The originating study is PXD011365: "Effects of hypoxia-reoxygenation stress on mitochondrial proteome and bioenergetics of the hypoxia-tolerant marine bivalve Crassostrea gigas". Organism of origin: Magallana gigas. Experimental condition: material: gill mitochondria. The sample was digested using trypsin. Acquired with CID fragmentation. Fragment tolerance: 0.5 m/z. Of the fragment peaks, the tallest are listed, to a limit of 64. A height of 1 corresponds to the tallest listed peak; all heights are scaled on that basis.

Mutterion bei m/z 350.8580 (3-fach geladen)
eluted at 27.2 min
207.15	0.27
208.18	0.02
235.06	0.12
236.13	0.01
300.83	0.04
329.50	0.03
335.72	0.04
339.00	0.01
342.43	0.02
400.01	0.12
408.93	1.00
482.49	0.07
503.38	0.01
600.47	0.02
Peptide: SFDTPSLRK
Estimated confidence: near certain
Could also be: n/a
Chemical formula: C46H75N13O15
Bond coverage: 4 of 8
Order not shown by the fragments: D3-T4, S6-K9
Peak annotations: a2 207.15; b2 235.06; y5++ 300.83; y6-H2O++ 342.43; y7-H2O++ 400.01; y7++ 408.93; y8++ 482.49; y4 503.38; y5 600.47